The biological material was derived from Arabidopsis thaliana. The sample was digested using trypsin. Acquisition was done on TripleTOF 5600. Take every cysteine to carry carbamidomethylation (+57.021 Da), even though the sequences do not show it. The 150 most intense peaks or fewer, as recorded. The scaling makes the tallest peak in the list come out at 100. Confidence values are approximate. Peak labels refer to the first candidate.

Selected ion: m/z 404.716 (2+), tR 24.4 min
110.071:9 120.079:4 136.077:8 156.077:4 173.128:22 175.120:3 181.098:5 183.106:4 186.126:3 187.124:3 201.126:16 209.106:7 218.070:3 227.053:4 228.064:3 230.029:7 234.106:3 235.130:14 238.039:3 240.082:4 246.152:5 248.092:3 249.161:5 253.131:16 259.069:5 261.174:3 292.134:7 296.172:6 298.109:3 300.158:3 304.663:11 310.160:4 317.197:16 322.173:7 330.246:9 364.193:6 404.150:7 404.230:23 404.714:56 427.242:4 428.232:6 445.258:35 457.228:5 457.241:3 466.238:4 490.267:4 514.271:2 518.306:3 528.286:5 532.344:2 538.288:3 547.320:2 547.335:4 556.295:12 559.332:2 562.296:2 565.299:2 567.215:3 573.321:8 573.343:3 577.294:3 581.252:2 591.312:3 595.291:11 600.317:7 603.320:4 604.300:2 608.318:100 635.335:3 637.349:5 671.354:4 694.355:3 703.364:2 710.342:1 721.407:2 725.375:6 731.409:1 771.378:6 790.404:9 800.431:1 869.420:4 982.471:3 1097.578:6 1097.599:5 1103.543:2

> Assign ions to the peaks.
mz,ion
175.12,y1
246.15,y2
317.20,y3
445.26,y4
608.32,y5
304.66,y5^2
721.41,y6
201.13,b2
364.19,b3
428.23,y4-17
173.13,a2
292.13,internal YQ
136.08,Imm-Y

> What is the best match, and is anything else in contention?
SLYQAAR [probable]

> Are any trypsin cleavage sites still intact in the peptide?
There are none.

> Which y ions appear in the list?
y1, y2, y3, y4, y5 and y6.

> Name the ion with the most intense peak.
The ion observed at m/z 608.318 is y5. It represents the last 5 residues (YQAAR), charge 1+.